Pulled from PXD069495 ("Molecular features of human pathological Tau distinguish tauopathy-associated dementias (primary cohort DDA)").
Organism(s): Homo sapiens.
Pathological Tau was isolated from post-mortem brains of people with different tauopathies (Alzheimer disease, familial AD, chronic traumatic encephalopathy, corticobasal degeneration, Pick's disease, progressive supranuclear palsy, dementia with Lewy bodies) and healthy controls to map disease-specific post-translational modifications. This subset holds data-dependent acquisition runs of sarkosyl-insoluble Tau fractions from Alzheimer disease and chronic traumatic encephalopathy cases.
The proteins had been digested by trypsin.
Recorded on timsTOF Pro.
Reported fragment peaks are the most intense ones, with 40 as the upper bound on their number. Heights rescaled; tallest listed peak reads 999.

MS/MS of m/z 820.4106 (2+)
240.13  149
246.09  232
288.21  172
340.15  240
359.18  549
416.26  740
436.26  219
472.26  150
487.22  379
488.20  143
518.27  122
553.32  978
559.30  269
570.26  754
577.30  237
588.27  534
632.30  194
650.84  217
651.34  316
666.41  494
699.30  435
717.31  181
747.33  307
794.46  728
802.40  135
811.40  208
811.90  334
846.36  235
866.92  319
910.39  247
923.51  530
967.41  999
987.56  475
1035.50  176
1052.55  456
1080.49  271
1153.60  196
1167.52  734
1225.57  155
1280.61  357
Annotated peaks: 288.21 (y2 +IR), 416.26 (y3 +Q), 553.32 (y4 +H), 666.41 (y5 +I), 794.46 (y6 +Q), 923.51 (y7 +E), 1052.55 (y8 +E), 1153.60 (y9 +T), 577.30 (y9^2), 650.84 (y10^2 +F), 340.15 (b3 +(-18.01)-ELD), 487.22 (b4 +F), 588.27 (b5 +T), 717.31 (b6 +E), 846.36 (b7 +E), 518.27 (y8-17^2), 570.26 (b5-18), 699.30 (b6-18), 811.40 (parent-18^2), 811.90 (parent-17^2), 488.20 (TEEQ internal), 651.34 (y10^2 iso1)
Possible sequences:
1. (-18.01)-ELDFTEEQIHQIR: likely, 75%